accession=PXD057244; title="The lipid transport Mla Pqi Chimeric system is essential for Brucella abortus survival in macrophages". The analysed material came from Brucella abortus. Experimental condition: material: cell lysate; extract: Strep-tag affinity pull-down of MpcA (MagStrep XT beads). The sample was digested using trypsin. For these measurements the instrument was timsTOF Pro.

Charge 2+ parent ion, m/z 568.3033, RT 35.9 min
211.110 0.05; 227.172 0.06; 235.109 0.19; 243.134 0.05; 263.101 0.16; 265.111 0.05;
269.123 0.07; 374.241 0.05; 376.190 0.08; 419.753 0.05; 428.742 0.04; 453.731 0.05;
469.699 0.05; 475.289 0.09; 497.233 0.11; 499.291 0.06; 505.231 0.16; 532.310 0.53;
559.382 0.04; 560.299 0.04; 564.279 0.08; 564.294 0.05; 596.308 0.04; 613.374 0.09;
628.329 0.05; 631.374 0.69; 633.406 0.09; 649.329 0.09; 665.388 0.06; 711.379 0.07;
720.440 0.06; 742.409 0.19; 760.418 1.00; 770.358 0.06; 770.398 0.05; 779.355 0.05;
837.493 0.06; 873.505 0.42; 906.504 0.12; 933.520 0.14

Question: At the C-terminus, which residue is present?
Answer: That is lysine (K).

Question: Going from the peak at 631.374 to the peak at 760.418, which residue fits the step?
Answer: Here the gap is 129.044, a match for glutamate (E) with its residue mass of 129.043.

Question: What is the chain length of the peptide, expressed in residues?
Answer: Residue count: 10.

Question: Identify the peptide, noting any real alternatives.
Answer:
1) N[Deamidated]FIEVGTQVK (confident)

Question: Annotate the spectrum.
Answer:
235.109,a2
243.134,int IE
263.101,b2
374.241,y3
376.190,b3
428.742,y8-NH3++
475.289,y4
505.231,b4
532.310,y5
613.374,y6-H2O
631.374,y6
742.409,y7-H2O
760.418,y7
873.505,y8